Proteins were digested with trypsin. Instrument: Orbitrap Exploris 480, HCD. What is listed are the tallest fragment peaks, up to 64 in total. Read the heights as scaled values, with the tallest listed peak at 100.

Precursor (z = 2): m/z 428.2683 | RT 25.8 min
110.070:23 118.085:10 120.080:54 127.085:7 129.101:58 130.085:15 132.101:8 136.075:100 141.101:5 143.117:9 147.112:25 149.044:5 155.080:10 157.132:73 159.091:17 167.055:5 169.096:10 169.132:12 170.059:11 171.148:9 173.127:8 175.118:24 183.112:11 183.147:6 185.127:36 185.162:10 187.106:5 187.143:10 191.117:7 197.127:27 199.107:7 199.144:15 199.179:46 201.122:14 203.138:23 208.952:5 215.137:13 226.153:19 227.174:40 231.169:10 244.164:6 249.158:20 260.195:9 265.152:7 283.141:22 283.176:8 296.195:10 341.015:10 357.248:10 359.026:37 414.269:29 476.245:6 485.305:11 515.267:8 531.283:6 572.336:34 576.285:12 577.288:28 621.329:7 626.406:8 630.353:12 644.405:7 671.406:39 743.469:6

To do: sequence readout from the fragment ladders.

Neutral precursor mass: 854.522 Da, from m/z 428.2683 at charge 2+.

From the C-terminus, the y series, with water plus one proton (19.018) as its origin:
y1 132.101: +113.083 = L/I
y2 260.195: +128.094 = K
y3 357.248: +97.053 = P
y4 414.269: +57.021 = G
y5 485.305: +71.036 = A
y6 572.336: +87.031 = S
y7 671.406: +99.070 = V
How far from the last y ion to MH+? 184.12 = a gap (could be A + L/I, in either order)

Sequence with mass gaps: <gap 184.12>VSAGPKL. L = Leu or Ile.

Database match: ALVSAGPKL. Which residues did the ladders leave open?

- AL: calculated 184.121, observed 184.12
Total: 854.523 Da calculated, 854.522 Da from the precursor.

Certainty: confident
Ion assignments: a2 (157.13) | y7 (671.41) | b2 (185.13) | y6 (572.34) | y4 (414.27) | y5 (485.31) | y3 (357.25) | y2 (260.20) | y1 (132.10) | internal GPK (283.18)